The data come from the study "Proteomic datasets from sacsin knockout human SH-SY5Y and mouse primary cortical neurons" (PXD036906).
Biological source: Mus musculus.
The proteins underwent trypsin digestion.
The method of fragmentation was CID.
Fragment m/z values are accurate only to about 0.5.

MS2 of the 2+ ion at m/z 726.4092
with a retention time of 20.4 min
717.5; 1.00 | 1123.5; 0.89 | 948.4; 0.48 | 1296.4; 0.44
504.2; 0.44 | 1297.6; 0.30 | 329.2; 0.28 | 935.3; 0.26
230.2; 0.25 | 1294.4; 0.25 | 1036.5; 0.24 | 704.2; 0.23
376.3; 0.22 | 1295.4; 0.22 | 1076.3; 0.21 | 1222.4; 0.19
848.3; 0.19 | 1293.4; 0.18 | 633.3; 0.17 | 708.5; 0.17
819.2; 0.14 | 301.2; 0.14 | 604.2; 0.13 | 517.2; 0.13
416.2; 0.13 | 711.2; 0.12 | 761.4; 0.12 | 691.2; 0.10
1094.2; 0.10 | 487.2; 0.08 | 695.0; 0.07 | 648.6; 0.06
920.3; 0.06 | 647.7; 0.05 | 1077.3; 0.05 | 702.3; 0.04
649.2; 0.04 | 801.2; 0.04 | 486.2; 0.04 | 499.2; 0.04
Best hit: (tmt)-VSTSSQEQK(tmt) [99%]
Elemental formula: C55[13C]8H108N14[15N]2O22
Monoisotopic mass: 1450.8033 Da
Precursor mass error: +0.4 ppm
Bond coverage: 8 of 8
Protein: Zinc finger CCCH domain-containing protein 14 (Zc3h14, Q8BJ05)
Protein positions: 131-139
Protein's organism: Mus musculus
Order not shown by the fragments: none
Peak assignments: 301.2 -> a1, 329.2 -> b1, 376.3 -> y1, 416.2 -> b2, 486.2 -> y2-H2O, 487.2 -> y2-NH3, 499.2 -> b3-H2O, 504.2 -> y2, 517.2 -> b3, 604.2 -> b4, 633.3 -> y3, 691.2 -> b5, 717.5 -> precursor-H2O++, 761.4 -> y4, 801.2 -> b6-H2O, 819.2 -> b6, 848.3 -> y5, 920.3 -> a7, 935.3 -> y6, 948.4 -> b7, 1036.5 -> y7, 1076.3 -> b8, 1077.3 -> b8 M+1, 1123.5 -> y8